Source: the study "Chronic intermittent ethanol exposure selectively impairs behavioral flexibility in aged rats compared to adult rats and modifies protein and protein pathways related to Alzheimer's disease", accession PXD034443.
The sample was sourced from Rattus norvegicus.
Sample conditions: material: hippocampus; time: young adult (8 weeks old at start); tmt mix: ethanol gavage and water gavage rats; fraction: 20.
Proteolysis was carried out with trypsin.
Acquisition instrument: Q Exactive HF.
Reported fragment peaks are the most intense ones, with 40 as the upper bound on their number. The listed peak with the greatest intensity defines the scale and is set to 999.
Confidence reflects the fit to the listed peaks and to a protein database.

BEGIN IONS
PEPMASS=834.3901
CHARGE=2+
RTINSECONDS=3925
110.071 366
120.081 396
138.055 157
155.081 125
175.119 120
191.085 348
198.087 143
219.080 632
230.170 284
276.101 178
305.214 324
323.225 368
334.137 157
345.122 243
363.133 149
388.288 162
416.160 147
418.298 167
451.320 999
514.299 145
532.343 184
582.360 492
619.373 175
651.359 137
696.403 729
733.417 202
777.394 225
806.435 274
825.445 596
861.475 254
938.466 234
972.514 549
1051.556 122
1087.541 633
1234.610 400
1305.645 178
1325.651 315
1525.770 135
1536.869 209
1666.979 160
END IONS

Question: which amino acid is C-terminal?
Lysine, written K.

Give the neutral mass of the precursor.
1666.766 Da = 2 × (m/z − 1.00728).

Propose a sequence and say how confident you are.
M[+15.9949]AGSAFDFENMK[+304.2071]
How sure: high

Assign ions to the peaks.
120.081 imm(F); 155.081 b2-CH4SO; 191.085 a2; 219.080 b2; 276.101 b3; 305.214 whole tag; 334.137 int. AFD; 345.122 b4-H2O; 363.133 b4; 416.160 b5-H2O; 451.320 y1; 582.360 y2; 696.403 y3; 825.445 y4; 972.514 y5; 1087.541 y6; 1234.610 y7; 1305.645 y8

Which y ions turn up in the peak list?
y1, y2, y3, y4, y5, y6, y7 and y8.

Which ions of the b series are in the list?
b2, b3 and b4.